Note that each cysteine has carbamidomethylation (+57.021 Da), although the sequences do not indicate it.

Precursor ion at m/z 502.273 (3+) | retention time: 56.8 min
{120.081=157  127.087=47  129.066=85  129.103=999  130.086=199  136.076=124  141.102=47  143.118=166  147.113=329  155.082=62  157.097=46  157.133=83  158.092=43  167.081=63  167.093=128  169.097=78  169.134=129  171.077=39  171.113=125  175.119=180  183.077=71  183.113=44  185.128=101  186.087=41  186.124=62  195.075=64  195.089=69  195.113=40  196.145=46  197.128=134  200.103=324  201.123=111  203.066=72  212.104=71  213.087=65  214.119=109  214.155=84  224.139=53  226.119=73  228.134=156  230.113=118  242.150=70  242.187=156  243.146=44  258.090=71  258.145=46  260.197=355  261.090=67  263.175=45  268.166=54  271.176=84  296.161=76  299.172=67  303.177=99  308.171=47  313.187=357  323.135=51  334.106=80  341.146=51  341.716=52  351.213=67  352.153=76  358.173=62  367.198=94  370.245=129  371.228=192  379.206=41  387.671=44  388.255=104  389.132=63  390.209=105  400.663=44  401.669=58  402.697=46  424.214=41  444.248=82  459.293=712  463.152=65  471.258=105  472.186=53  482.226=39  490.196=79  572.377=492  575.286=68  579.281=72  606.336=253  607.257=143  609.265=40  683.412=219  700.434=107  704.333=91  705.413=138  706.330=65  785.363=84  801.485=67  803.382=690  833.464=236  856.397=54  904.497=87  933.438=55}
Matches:
1) LKSDMETQIAQLK (confidence 99%)
Mods: none
Intensity explained: 41%
Cleavages seen: 10 of 12
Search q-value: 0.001
Ion assignments: 129.103: y1-H2O; 130.086: y1-NH3; 147.113: y1; 242.187: b2; 260.197: y2; 313.187: int. QIA; 334.106: int. SDM; 370.245: y3-H2O; 371.228: y3-NH3; 388.255: y3; 444.248: b4; 459.293: y4; 463.152: int. SDME; 490.196: int. METQ; 572.377: y5; 575.286: b5; 683.412: y6-NH3; 700.434: y6; 704.333: b6; 801.485: y7; 933.438: b8

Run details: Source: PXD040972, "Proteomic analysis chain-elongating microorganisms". Recorded for this sample: organism: Clostridium kluyveri-dominated enrichment culture; material: cell pellet; medium: mineral medium. The proteins underwent trypsin digestion. Which instrument and fragmentation? Q Exactive and HCD.